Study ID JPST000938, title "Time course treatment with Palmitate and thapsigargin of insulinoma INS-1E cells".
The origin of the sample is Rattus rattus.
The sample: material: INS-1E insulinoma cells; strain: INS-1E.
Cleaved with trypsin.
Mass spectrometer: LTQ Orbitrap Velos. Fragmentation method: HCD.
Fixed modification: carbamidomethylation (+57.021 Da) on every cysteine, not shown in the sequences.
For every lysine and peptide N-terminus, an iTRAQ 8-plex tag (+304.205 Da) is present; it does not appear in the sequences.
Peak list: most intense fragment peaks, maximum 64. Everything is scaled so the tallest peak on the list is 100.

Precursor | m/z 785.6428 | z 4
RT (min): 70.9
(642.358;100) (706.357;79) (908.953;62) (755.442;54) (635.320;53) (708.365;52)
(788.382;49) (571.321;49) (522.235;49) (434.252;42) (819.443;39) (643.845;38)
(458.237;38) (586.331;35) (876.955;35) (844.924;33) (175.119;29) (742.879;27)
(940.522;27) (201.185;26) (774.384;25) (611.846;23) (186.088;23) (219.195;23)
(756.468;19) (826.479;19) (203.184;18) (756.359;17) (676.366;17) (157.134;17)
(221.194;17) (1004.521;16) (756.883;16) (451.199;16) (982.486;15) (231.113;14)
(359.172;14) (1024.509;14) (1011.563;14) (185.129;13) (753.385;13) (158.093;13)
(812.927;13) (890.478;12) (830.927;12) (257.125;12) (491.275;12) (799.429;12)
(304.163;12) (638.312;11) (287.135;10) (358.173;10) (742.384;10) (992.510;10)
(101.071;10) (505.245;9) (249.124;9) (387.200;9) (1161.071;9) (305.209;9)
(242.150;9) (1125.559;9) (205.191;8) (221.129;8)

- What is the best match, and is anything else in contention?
  EGM(+15.99)TKDECLQFTANALALAM(+15.99)ER [0.99]

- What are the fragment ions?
  642.358 y6-CH4SO, 706.357 y6, 908.953 b10++, 755.442 y7-CH4SO, 635.320 y5, 708.365 b7++, 788.382 b8++, 571.321 y5-CH4SO, 522.235 y4, 434.252 b1, 819.443 y7, 643.845 b6++, 458.237 y4-CH4SO, 586.331 b5++, 844.924 b9++, 175.119 y1, 940.522 y9-CH4SO, 774.384 y14-NH3++, 186.088 internal AN, 826.479 y8-CH4SO, 157.134 internal AL-CO, 1004.521 y9, 451.199 y3, 982.486 b11++, 231.113 internal FT-H2O, 1024.509 b12-NH3++, 1011.563 y10-CH4SO, 185.129 internal AL, 158.093 y1-NH3, 890.478 y8, 257.125 internal ANA, 491.275 b2, 304.163 y2, 638.312 b3, 287.135 y2-NH3, 358.173 internal TANA, 101.071 imm(Q), 249.124 internal FT, 387.200 y3-CH4SO, 1161.071 b15++, 305.209 tag ion, 242.150 internal LQ, 1125.559 b14++, 221.129 internal FT-CO